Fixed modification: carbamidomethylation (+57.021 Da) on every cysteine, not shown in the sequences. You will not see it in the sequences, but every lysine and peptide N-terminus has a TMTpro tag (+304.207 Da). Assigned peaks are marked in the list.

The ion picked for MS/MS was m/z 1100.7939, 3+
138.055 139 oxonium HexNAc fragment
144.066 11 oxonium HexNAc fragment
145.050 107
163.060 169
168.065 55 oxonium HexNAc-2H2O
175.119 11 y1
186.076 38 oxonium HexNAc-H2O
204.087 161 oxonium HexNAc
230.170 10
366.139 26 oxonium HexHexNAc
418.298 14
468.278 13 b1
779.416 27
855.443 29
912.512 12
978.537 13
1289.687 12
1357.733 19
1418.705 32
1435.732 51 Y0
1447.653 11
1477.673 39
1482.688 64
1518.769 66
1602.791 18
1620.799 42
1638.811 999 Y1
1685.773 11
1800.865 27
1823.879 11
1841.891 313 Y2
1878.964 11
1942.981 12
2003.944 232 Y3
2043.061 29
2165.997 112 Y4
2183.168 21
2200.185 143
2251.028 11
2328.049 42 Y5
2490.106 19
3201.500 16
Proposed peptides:
1) YSGVN[Glycan:HexNAc2Hex9]MTGFR	good
Modifications: an N-glycan of composition HexNAc2Hex9 on N5 | Elemental formula: C127[13C]7H215N17[15N]2O73S | Precursor mass error: +0.2 ppm | Bond coverage: 2 of 9 | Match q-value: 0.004 | Neutral mass: 3299.360 Da | Order not shown by the fragments: S2-F9

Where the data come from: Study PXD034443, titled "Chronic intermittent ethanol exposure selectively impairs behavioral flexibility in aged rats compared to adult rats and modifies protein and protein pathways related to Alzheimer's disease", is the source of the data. Sample species: Rattus norvegicus. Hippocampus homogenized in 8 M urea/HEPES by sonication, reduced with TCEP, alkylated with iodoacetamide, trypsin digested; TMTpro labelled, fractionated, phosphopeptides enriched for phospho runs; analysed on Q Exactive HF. Experimental condition: material: hippocampus; time: young adult (8 weeks old at start); tmt mix: ethanol gavage and water gavage rats; fraction: 2. The protease here was trypsin. Data acquired on Q Exactive HF.